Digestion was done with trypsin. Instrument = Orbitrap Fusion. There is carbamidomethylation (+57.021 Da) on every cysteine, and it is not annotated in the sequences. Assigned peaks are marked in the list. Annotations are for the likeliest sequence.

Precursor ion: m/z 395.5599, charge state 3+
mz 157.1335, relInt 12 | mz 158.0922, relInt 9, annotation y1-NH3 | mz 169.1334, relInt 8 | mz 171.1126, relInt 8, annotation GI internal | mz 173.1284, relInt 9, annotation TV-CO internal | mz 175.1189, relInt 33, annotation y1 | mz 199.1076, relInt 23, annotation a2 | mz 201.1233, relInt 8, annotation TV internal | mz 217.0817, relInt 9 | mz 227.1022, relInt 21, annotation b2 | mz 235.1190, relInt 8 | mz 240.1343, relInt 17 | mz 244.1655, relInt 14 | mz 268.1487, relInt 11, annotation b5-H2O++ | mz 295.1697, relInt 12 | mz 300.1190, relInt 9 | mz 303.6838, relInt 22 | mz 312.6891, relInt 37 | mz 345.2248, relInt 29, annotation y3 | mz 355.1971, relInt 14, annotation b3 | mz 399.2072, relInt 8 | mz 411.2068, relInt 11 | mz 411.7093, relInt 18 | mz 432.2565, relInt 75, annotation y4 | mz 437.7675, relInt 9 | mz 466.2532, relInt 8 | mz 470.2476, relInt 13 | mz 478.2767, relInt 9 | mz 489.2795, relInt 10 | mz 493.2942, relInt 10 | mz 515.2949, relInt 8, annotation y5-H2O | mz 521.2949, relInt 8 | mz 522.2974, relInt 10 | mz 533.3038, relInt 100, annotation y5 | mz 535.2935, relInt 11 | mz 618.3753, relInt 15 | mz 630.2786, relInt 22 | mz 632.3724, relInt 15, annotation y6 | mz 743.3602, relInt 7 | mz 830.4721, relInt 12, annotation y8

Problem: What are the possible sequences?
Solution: PEKPTVTSGIR
Match probability: 99%

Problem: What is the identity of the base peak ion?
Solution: m/z 533.3038 = y5; the last 5 residues (TSGIR), charge 1+.

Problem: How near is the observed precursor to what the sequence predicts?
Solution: The mass error is +1.5 ppm, as the calculated m/z is 395.5593.

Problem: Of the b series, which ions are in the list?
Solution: b2 and b3.